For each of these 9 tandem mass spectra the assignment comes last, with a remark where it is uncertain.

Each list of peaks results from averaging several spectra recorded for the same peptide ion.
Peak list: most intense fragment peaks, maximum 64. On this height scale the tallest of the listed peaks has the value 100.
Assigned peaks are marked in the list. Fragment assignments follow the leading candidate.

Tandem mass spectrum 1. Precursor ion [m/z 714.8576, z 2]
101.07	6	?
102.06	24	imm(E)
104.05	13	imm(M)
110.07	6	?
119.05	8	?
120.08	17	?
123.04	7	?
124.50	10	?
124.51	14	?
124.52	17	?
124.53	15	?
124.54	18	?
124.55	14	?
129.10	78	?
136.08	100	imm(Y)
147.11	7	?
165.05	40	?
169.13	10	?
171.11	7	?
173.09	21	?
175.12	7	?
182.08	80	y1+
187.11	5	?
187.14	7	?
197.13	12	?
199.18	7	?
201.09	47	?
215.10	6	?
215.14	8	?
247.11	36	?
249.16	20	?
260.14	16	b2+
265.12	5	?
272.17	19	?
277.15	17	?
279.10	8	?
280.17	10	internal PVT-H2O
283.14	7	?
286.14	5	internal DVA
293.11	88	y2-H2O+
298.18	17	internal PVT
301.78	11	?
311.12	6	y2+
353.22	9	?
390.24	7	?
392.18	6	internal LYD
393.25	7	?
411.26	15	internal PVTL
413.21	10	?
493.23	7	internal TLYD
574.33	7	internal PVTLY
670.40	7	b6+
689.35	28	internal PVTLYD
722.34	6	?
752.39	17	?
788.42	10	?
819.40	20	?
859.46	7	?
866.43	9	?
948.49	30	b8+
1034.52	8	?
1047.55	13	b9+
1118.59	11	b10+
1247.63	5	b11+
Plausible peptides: {"MKPVTLYDVAEY": "99%"}
Protein: Lactose operon repressor (lacI, P03023); Residues whose order the peaks leave open: M1-K2, P3-L6, Y7-D8

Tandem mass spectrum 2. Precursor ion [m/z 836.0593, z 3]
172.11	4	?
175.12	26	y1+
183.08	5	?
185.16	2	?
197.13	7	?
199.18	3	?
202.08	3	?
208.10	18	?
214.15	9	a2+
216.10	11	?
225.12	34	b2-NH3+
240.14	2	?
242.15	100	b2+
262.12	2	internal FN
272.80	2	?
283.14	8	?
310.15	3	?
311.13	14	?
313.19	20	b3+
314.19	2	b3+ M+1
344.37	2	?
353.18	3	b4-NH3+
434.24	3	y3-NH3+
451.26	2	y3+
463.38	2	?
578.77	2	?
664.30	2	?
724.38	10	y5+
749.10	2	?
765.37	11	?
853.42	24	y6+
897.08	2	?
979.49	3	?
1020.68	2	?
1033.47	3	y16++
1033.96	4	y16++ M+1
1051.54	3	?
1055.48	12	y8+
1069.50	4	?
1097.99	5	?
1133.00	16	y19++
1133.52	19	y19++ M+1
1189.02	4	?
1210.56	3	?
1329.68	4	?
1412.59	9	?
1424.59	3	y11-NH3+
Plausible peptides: {"LQAGAFNYSLN[+0.9840]RDSDESWYLR": "60%", "LQAGAFN[+0.9840]YSLNRDSDESWYLR": "25%"}
Positional isomers that this scan does not fully resolve.
Protein: Antigen 43 (flu, P39180)

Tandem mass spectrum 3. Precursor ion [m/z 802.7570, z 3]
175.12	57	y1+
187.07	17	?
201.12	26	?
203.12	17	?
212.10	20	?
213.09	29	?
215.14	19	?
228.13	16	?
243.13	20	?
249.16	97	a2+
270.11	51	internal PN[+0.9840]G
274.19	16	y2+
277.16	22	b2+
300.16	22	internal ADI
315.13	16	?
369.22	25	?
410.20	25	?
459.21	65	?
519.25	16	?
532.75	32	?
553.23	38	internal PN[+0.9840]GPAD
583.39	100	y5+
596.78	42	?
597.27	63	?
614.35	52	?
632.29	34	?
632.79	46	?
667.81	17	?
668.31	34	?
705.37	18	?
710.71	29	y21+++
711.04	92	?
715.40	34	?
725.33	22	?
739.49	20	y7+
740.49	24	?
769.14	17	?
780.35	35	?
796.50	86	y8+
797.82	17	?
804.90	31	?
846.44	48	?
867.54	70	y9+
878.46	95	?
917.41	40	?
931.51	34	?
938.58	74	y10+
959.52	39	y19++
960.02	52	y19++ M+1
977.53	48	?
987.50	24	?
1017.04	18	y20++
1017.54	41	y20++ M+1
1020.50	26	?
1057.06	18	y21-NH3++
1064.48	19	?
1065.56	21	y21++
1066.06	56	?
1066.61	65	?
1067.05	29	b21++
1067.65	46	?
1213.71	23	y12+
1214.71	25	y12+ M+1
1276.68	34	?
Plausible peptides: {"LYPN[+0.9840]GPADINHFQAAGGVPVLVR": "75%", "LYPNGPADIN[+0.9840]HFQAAGGVPVLVR": "25%"}
Positional isomers that this scan does not fully resolve.
Protein: Phosphogluconate dehydratase (edd, P0ADF6)

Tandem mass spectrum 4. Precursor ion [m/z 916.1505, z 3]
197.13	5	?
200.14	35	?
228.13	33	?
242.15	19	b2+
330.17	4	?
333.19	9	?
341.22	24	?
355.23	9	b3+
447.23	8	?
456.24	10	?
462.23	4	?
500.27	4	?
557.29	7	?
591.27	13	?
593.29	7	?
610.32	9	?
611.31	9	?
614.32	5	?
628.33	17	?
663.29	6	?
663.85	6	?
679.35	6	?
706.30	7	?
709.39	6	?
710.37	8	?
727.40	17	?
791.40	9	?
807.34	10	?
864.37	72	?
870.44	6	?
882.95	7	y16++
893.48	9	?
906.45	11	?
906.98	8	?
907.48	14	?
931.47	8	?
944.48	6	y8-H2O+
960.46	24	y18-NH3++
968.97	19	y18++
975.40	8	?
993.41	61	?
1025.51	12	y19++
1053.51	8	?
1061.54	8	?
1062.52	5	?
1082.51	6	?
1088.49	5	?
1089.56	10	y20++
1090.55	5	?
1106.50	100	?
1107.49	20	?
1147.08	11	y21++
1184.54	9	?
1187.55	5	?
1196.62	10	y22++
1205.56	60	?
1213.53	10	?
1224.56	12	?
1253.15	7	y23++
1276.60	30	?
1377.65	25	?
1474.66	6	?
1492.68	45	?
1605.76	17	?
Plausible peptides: {"LQLVDKIGDESTTITVAPFGSDQRR": "90%"}
Protein: Regulator of sigma-E protease RseP (rseP, P0AEH1); Residues whose order the peaks leave open: L1-Q2, G8-D9, E10-R25

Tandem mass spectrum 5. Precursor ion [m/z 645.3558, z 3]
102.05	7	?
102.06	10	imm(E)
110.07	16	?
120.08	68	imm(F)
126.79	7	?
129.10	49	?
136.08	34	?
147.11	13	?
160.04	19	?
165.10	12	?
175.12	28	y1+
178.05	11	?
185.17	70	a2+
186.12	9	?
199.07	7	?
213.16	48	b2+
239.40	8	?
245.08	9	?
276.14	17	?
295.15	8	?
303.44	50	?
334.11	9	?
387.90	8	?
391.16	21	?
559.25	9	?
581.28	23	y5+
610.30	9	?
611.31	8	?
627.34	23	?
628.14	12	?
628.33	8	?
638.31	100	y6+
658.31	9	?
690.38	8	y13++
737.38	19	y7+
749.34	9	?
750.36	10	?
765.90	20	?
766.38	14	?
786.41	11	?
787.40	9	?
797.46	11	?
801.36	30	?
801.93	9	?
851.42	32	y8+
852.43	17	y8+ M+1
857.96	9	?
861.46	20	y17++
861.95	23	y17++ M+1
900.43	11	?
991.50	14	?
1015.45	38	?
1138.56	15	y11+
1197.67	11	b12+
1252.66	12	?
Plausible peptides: {"LVEGGVKITSVNVGGMAFR": "90%"}
Protein: PTS system mannose-specific EIIAB component (manX, P69797); Residues whose order the peaks leave open: L1-V2, E3-V6, K7-I8, T9-V11, G15-F18

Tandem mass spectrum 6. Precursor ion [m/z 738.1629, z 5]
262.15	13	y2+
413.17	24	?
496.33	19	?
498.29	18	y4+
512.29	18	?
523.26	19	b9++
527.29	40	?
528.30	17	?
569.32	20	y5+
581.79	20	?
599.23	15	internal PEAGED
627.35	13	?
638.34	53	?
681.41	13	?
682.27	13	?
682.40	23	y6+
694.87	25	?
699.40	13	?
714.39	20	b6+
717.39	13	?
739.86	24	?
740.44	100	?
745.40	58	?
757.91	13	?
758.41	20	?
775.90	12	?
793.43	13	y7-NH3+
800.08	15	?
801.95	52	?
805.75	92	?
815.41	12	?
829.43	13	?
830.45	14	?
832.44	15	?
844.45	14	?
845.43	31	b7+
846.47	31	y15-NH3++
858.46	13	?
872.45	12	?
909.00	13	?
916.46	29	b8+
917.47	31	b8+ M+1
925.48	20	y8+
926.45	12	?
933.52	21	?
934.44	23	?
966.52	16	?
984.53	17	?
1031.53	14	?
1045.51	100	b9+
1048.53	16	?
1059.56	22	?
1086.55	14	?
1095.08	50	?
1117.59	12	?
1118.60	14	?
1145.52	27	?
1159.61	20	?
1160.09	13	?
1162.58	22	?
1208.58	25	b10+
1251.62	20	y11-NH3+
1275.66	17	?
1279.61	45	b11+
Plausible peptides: {"LSREEVMAEYAPEAGEDTILTLLN[+0.9840]DN[+0.9840]QLAHVSR": "90%"}
Protein: Protein AroM (aroM, P0AE28); Residues whose order the peaks leave open: L1-V6, P12-D25, N26-Q27, H30-V31, S32-R33

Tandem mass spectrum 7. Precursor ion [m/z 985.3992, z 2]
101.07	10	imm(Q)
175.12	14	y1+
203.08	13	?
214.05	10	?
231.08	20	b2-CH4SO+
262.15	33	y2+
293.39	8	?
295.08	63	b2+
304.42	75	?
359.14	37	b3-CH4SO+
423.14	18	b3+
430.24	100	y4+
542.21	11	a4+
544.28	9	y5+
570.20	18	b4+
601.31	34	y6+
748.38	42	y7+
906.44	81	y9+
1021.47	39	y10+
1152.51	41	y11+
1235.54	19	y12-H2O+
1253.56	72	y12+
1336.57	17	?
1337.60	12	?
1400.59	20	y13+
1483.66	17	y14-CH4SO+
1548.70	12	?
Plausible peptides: {"M[+15.9949]M[+15.9949]QFM[+15.9949]TMDGTFGNPASR": "99%"}
Protein: Cysteine desulfurase IscS (iscS, P0A6B7); Residues whose order the peaks leave open: G9-T10, P14-A15

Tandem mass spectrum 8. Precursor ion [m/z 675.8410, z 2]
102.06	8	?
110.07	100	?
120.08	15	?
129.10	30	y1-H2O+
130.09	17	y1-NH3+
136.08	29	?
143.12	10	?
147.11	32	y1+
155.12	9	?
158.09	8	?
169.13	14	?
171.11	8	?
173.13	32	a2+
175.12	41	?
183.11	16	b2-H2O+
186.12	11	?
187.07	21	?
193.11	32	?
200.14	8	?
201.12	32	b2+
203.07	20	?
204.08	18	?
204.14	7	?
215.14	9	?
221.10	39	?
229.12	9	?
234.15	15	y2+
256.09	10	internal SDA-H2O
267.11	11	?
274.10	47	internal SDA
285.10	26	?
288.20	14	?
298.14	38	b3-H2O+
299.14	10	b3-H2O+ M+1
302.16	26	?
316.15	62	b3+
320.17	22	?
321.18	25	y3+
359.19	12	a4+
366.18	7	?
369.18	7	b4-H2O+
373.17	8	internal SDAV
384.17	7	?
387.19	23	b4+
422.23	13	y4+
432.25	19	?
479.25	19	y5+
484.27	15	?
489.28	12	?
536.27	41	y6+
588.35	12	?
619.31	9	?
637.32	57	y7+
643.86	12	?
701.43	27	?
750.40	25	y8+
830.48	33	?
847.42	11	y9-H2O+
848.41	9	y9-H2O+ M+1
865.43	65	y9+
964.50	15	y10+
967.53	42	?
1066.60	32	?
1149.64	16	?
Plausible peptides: {"LSDAVN[+0.9840]LTGGTSSK": "99%"}
Protein: Colicin I receptor (cirA, P17315); Residues whose order the peaks leave open: L1-S2

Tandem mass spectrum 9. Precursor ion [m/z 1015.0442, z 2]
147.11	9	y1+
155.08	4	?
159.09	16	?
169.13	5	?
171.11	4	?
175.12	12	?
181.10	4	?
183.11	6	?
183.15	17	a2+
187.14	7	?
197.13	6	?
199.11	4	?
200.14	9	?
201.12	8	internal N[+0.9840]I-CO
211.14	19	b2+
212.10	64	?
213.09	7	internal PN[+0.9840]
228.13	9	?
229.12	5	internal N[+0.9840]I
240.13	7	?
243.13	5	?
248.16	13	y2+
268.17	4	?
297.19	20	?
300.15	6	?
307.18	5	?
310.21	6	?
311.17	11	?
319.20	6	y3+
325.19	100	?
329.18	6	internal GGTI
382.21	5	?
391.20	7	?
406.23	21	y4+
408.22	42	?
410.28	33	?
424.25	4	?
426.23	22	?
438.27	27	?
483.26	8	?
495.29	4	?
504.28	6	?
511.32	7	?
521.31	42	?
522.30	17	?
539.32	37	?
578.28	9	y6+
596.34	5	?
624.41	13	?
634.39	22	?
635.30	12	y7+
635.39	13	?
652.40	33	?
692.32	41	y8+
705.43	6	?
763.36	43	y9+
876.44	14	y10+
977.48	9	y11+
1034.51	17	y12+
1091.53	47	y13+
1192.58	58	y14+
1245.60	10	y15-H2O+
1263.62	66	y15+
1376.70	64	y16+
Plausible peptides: {"LPN[+0.9840]ITILATGGTIAGGGDSATK": "99%"}
Protein: L-asparaginase 2 (ansB, P00805); Residues whose order the peaks leave open: L1-P2, N3-I6, G17-D18

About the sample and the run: Sampled organism(s): Escherichia coli. The technique used to fragment the peptides was HCD.